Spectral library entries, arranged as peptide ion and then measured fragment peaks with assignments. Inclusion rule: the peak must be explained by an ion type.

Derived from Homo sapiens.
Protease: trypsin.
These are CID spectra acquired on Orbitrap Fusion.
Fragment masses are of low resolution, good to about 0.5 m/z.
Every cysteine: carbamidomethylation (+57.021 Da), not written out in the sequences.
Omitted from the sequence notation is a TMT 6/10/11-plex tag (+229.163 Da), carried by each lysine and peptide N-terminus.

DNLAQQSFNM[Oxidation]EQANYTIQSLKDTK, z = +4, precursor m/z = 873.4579
Masse 477.46, Int. 155 y(2)
Masse 572.37, Int. 181 b(3)
Masse 592.47, Int. 137 y(3)
Masse 643.40, Int. 380 b(4)
Masse 644.42, Int. 159 b(4) isotope
Masse 771.35, Int. 348 b(5)
Masse 772.37, Int. 195 b(5) isotope
Masse 862.28, Int. 431 b(13)++
Masse 899.35, Int. 411 b(6)
Masse 900.43, Int. 189 b(6) isotope
Masse 920.58, Int. 961 y(12)++
Masse 984.83, Int. 954 y(13)++
Masse 986.30, Int. 225 b(7)
Masse 1000.80, Int. 523 b(15)++
Masse 1049.43, Int. 999 y(14)++
Probability correct: 99%

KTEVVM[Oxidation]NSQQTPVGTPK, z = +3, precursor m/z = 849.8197
Masse 376.43, Int. 50 y(1)
Masse 409.50, Int. 53 b(3)++
Masse 414.50, Int. 67 y(6)++
Masse 473.47, Int. 398 y(2)
Masse 474.48, Int. 83 y(2) isotope
Masse 508.51, Int. 68 b(5)++
Masse 574.48, Int. 66 y(3)
Masse 613.48, Int. 46 y(4)-H2O
Masse 631.45, Int. 256 y(4)
Masse 632.41, Int. 78 y(4) isotope
Masse 673.53, Int. 58 b(8)-H2O++
Masse 730.49, Int. 61 y(5)
Masse 737.54, Int. 74 b(9)-H2O++
Masse 746.74, Int. 325 b(9)++
Masse 789.49, Int. 46 a(3)
Masse 802.27, Int. 137 b(10)-NH3++
Masse 807.31, Int. 223 y(13)-H2O++
Masse 810.87, Int. 860 b(10)++
Masse 817.69, Int. 197 b(3)
Masse 827.47, Int. 999 y(6)
Masse 861.27, Int. 482 b(11)++
Masse 916.43, Int. 58 b(4)
Masse 928.39, Int. 204 y(7)
Masse 929.47, Int. 82 y(7) isotope
Masse 987.74, Int. 125 b(14)++
Masse 1015.46, Int. 122 b(5)
Masse 1038.47, Int. 366 b(15)++ or y(8)-H2O
Probability correct: 99%

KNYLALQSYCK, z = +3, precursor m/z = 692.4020
Masse 376.33, Int. 130 y(1)
Masse 432.93, Int. 181 b(3)++
Masse 489.50, Int. 365 b(4)++
Masse 525.01, Int. 807 b(5)++
Masse 536.34, Int. 319 y(2)
Masse 581.49, Int. 639 b(6)++
Masse 645.63, Int. 999 b(7)++
Masse 683.53, Int. 65 b(2)-H2O
Masse 699.30, Int. 162 y(3)
Masse 770.60, Int. 98 b(9)++
Masse 786.27, Int. 486 y(4)
Masse 787.43, Int. 91 y(4) isotope
Masse 850.59, Int. 93 b(10)++
Masse 914.21, Int. 214 y(5)
Masse 915.34, Int. 68 y(5) isotope
Masse 977.55, Int. 49 b(4)
Probability correct: 99%